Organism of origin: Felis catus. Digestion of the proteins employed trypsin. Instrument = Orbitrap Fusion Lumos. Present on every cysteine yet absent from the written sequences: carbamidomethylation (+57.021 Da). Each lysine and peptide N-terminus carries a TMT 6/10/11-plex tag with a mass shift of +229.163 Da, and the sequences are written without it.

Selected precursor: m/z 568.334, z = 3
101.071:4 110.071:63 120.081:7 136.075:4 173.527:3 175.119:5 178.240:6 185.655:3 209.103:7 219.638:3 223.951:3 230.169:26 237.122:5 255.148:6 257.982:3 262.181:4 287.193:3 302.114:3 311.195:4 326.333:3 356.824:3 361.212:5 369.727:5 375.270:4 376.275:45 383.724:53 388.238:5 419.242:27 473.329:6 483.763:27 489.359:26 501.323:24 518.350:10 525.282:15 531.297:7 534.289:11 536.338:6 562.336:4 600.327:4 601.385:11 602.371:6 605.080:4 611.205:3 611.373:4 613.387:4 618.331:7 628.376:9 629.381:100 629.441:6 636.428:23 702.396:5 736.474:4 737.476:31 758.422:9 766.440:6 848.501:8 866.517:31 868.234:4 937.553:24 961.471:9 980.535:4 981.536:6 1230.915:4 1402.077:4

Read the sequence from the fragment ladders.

Precursor m/z 568.334, charge 3+, neutral mass 1701.980 Da.

y series | from C-terminus | start H2O + H+ (19.018):
y1 376.275: +357.257 = K(+229.16)
y2 489.359: +113.084 = L/I
y3 636.428: +147.069 = F
y4 737.476: +101.048 = T
y5 866.517: +129.041 = E
y6 937.553: +71.036 = A
Difference between MH+ and the last y ion: 765.43 = a stretch of undetermined residues

b ions, from the N-terminus, starting at a proton (1.007):
b1 287.193: +286.186 = G with the terminal +229.16
b2 388.238: +101.045 = T
b3 501.323: +113.085 = L/I
b4 629.381: +128.058 = Q
b5 766.440: +137.059 = H

Result: GTLQHAETFLK, 1701.982 Da (calculated). These steps cannot tell L from I.

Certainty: 99%
Annotated peaks: 101.071 imm Q | 110.071 imm H | 120.081 imm F | 209.103 int HA | 230.169 intact tag | 287.193 b1 | 376.275 y1 | 383.724 b5++ | 388.238 b2 | 419.242 b6++ | 473.329 a3 | 483.763 b7++ | 489.359 y2 | 501.323 b3 | 525.282 b8-H2O++ | 534.289 b8++ | 562.336 parent-H2O+++ | 601.385 a4 | 611.373 b4-H2O | 629.381 b4 | 636.428 y3 | 737.476 y4 | 766.440 b5 | 848.501 y5-H2O | 866.517 y5 | 937.553 y6